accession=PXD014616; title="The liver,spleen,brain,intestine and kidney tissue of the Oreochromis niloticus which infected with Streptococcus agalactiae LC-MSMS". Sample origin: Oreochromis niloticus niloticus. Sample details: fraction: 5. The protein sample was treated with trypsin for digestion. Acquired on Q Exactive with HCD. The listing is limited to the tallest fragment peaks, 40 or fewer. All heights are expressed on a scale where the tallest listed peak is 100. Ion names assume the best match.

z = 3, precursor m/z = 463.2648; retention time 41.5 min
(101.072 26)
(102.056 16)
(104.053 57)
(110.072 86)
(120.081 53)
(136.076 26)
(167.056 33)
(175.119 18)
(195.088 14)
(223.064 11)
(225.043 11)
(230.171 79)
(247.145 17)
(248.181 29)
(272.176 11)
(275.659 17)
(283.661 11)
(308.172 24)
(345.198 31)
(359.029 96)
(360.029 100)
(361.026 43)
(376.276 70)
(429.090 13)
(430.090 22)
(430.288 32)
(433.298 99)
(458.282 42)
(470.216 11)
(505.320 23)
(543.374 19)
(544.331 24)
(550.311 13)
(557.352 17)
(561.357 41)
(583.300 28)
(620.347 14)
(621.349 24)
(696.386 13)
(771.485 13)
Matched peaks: 376.276 [y1], 505.320 [y2], 620.347 [y3], 345.198 [b1], 458.282 [b2], 557.352 [b3], 430.288 [a2], 102.056 [E immonium], 230.171 [whole tag]
Candidate peptides:
1. [TMT6plex]-DLVNPDEK[TMT6plex] (firm)
Modified residues: a TMT 6/10/11-plex tag on the N-terminus and a TMT 6/10/11-plex tag on K8
Calculated monoisotopic mass: 1386.7760 Da
Precursor mass error: -2.5 ppm
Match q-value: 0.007
Protein's organism: Oreochromis niloticus
Order taken from the database: N4-P5